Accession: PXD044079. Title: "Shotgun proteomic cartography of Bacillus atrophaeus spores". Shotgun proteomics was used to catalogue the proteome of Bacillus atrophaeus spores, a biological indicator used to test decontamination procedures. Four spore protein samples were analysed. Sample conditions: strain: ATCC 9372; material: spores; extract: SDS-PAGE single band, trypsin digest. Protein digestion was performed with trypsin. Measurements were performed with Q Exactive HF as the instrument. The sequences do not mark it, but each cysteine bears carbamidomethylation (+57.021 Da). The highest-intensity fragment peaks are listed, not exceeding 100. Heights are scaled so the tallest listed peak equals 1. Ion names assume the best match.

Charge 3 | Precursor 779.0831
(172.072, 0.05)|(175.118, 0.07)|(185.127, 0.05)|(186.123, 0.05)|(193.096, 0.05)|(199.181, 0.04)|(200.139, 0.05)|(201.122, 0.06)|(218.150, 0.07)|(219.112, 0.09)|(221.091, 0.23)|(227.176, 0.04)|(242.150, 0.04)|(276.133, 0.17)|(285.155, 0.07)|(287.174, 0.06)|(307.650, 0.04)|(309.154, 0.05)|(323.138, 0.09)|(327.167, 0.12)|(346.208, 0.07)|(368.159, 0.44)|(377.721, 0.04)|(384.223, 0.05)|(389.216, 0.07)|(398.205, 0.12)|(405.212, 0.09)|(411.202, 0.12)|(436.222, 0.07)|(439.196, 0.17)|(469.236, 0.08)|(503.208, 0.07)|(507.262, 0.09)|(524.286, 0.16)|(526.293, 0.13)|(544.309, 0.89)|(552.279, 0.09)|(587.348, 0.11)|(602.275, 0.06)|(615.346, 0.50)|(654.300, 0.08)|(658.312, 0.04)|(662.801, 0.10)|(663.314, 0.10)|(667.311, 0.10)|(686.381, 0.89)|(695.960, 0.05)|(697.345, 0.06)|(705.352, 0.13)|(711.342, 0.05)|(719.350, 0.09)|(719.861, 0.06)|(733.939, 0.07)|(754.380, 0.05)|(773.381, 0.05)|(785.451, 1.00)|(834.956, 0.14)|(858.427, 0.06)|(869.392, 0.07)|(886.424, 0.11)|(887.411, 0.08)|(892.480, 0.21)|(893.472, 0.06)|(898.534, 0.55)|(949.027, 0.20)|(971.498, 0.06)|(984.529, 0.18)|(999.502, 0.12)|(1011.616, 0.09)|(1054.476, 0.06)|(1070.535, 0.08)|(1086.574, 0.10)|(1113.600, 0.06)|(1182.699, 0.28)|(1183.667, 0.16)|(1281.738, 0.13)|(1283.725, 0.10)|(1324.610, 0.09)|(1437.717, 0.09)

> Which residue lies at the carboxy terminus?
Lysine (K)

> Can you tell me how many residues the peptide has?
Peptide length = 23 residues.

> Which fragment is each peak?
m/z 218.150: y2 +AK
m/z 346.208: y3 +Q
m/z 544.309: y5 +PT
m/z 615.346: y6 +A
m/z 686.381: y7 +A
m/z 785.451: y8 +V
m/z 898.534: y9 +I
m/z 1011.616: y10 +I
m/z 1182.699: y12 +GN
m/z 1281.738: y13 +V
m/z 733.939: y15++ +GK
m/z 834.956: y17++ +SD
m/z 892.480: y18++ +D
m/z 949.027: y19++ +L
m/z 984.529: y20++ +A
m/z 1086.574: y22++ +GF
m/z 221.091: b2 +YG
m/z 368.159: b3 +F
m/z 439.196: b4 +A
m/z 552.279: b5 +L
m/z 667.311: b6 +D
m/z 1054.476: b10
m/z 1324.610: b13 +VGN
m/z 662.801: b13++
m/z 1437.717: b14 +I
m/z 719.350: b14++
m/z 200.139: y2-H2O
m/z 201.122: y2-NH3
m/z 526.293: y5-H2O
m/z 384.223: y8-H2O++
m/z 654.300: b13-NH3++
m/z 193.096: a2
m/z 411.202: a4
m/z 524.286: a5
m/z 172.072: internal GN
m/z 185.127: internal AL
m/z 186.123: internal GK
m/z 199.181: internal II-CO
m/z 219.112: internal FA
m/z 227.176: internal II
m/z 242.150: internal VAA
m/z 276.133: internal GFA
m/z 285.155: internal GNI
m/z 309.154: internal PTQ-H2O
m/z 327.167: internal PTQ
m/z 389.216: internal GFAL
m/z 398.205: internal APTQ

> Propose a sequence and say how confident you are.
YGFALDSDGKVGNIIVAAPTQAK, 99%

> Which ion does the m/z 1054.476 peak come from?
m/z 1054.476: b10, the first 10 residues (YGFALDSDGK), charge 1+.

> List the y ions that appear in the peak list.
y2, y3, y5, y6, y7, y8, y9, y10, y12, y13, y15, y17, y18, y19, y20 and y22.